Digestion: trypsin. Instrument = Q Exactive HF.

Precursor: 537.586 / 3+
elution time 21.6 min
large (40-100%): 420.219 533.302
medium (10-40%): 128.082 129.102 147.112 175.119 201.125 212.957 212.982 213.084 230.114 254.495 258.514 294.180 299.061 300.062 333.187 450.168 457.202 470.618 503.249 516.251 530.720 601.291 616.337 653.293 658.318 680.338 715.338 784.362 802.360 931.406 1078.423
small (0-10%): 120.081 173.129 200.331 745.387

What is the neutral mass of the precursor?
1609.736 Da, from (m/z − 1.00728) × 3.

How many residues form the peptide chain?
Peptide length = 15 residues.

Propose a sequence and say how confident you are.
RLDSEGGSEM[+15.9949]LSSAR
Conf.: 0.99

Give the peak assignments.
175.119 y1, 333.187 y3, 420.219 y4, 533.302 y5, 680.338 y6, 601.291 b5, 658.318 b6, 715.338 b7, 802.360 b8, 931.406 b9, 616.337 y6-CH4SO, 745.387 y7-CH4SO, 784.362 b8-H2O, 457.202 b9-H2O++, 530.720 b10-H2O++, 516.251 parent-CH4SO+++, 173.129 int LS-CO, 201.125 int LS